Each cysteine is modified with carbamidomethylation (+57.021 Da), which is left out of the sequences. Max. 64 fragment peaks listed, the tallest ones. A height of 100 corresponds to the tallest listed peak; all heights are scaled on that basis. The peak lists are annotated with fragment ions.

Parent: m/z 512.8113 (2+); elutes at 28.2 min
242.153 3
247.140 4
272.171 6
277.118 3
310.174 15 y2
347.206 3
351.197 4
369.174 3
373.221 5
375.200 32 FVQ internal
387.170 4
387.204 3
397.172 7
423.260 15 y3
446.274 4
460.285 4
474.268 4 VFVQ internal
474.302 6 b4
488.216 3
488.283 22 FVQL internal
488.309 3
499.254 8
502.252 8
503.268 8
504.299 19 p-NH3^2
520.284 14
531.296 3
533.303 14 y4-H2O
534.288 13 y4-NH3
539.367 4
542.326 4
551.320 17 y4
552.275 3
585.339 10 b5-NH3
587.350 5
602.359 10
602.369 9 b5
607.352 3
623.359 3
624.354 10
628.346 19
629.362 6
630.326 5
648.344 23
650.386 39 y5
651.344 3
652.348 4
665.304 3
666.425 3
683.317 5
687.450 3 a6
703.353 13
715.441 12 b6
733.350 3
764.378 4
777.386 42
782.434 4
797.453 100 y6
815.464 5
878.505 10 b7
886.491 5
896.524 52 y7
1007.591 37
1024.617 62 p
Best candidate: KVFVQLYK 99%
Chemical formula: C51H81N11O11
Monoisotopic mass: 1023.6117 Da
Error: -3.6 ppm
Share of listed intensity explained: 58%
From protein: Valine--tRNA ligase (valS, Q9A8N3)
Residues: 156-163
Species: Caulobacter vibrioides
Precursor neutral mass: 1023.608 Da
Stretches of unproven order: none

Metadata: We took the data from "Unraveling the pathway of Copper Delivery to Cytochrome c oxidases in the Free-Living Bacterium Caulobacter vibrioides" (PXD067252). The biological source of the sample is Caulobacter vibrioides NA1000. Sample details: strain: NA1000; material: whole cells. Digestion protease: trypsin. Instrument: timsTOF Pro.